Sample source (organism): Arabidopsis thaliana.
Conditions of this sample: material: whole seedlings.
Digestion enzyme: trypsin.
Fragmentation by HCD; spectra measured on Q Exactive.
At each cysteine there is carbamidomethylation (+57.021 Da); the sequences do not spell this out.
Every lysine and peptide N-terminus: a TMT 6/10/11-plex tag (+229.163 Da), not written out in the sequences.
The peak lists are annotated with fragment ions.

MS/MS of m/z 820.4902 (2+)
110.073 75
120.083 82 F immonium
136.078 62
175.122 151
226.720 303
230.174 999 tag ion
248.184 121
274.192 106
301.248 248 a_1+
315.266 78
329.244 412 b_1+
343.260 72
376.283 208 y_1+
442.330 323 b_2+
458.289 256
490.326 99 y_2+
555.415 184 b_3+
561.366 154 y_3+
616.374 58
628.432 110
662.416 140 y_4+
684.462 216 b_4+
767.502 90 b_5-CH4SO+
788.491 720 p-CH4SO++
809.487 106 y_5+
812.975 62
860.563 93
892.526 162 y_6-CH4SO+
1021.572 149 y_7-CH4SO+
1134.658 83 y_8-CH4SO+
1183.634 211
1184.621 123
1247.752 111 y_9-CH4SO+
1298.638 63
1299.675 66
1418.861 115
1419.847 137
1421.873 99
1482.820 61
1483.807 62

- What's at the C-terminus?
  That is lysine (K).

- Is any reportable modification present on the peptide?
  Yes, it carries oxidation on M5.

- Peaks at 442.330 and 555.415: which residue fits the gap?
  The residue matching the gap of 113.085 is leucine or isoleucine (L/I), residue mass 113.084.

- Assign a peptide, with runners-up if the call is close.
  VLLEM(ox)FTANK
Reliability: confident, 99%
Competing matches: none in contention

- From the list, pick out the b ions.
  b1, b2, b3 and b4.

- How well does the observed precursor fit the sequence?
  The calculated m/z is 820.4783, so the error is +14.5 ppm.